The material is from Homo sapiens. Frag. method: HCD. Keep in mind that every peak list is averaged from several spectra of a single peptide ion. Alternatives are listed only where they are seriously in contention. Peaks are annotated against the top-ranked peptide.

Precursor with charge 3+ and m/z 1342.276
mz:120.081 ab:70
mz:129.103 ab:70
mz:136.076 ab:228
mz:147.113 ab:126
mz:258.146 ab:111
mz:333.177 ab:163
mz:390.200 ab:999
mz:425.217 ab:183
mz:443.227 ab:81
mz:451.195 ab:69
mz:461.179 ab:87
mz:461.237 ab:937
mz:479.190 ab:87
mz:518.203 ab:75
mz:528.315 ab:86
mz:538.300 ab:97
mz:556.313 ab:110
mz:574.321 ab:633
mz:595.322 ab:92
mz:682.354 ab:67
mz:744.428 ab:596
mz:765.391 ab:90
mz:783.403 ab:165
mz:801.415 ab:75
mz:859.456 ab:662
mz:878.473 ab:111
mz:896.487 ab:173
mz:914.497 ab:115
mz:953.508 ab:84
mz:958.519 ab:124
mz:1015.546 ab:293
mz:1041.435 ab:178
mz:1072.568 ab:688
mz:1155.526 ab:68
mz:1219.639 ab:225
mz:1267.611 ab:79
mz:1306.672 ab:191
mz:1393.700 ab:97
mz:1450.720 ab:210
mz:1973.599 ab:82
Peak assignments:
  120.081 F immonium
  129.103 y_1-18
  136.076 Y immonium
  147.113 y_1
  258.146 b_3
  333.177 y_3
  390.200 y_4
  425.217 b_6-18
  443.227 b_6
  461.237 y_5
  528.315 a_7
  538.300 b_7-18
  556.313 b_7
  574.321 y_6
  595.322 b_8-18
  682.354 b_9-18
  744.428 y_8
  783.403 b_10-18
  801.415 b_10
  859.456 y_9
  896.487 b_11-18
  914.497 b_11
  953.508 b_12-18
  958.519 y_10
  1015.546 y_11
  1072.568 y_12
  1219.639 y_13
  1306.672 y_14
  1393.700 y_15
  1450.720 y_16
Sequences that fit:
1) LGSAGGLGSTLGGSSYSSC(cam)YSFGSGGGYGSSFGGVDGLLAGGEK: 0.90
Protein: Keratin, type I cytoskeletal 17 (KRT17, Q04695) | Protein positions: 42-85